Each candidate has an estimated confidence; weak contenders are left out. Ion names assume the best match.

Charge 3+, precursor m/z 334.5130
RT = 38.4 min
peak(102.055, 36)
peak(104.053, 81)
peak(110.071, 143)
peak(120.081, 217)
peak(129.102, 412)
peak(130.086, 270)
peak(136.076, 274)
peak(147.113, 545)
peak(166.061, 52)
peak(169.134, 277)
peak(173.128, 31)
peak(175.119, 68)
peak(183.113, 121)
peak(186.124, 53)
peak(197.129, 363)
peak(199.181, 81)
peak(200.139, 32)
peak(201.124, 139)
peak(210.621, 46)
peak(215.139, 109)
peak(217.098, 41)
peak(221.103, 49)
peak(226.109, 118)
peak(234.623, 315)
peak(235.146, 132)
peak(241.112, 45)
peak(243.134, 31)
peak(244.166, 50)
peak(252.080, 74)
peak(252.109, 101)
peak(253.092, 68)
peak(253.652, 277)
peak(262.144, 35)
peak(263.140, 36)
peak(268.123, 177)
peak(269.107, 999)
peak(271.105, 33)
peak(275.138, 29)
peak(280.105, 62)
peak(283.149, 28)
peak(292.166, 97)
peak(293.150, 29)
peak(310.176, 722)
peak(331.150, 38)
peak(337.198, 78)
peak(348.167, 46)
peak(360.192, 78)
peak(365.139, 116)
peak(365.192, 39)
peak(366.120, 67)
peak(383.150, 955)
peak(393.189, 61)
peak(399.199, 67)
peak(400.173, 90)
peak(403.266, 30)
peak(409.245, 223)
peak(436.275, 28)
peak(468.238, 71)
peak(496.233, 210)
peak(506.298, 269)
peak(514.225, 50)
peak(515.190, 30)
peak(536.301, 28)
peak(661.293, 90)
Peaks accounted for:
| m/z | ion |
|---|---|
| 269.107 | b2 |
| 383.150 | b3 |
| 310.176 | y2 |
| 147.113 | y1 |
| 129.102 | y1-H2O |
| 197.129 | int. PV |
| 169.134 | int. PV-CO |
| 253.652 | y4(2+) |
| 136.076 | Y immonium |
| 130.086 | y1-NH3 |
| 506.298 | y4 |
| 409.245 | y3 |
| 496.233 | b4 |
| 110.071 | H immonium |
| 235.146 | int. VY-CO |
| 365.139 | b3-H2O |
| 252.109 | int. HN |
| 292.166 | y2-H2O |
| 104.053 | M immonium |
| 360.192 | int. PVY |
| 468.238 | a4 |
| 366.120 | b3-NH3 |
| 241.112 | a2 |
| 365.192 | int. HNI |
| 263.140 | int. VY |
| 293.150 | y2-NH3 |
Putative peptide: MHNIPVYK - 99%
Molecular formula: C46H72N12O11S
Calculated mass: 1000.5164 Da
Precursor error: +0.7 ppm
Backbone bonds with an ion: 6 of 7
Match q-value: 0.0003
Order taken from the database: M1-H2

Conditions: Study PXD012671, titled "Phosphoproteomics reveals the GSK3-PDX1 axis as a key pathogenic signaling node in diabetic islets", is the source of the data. Species listed for the study: Homo sapiens and Mus musculus. The proteins underwent trypsin digestion. Mass spectrometer: Q Exactive. Fragmentation method: HCD.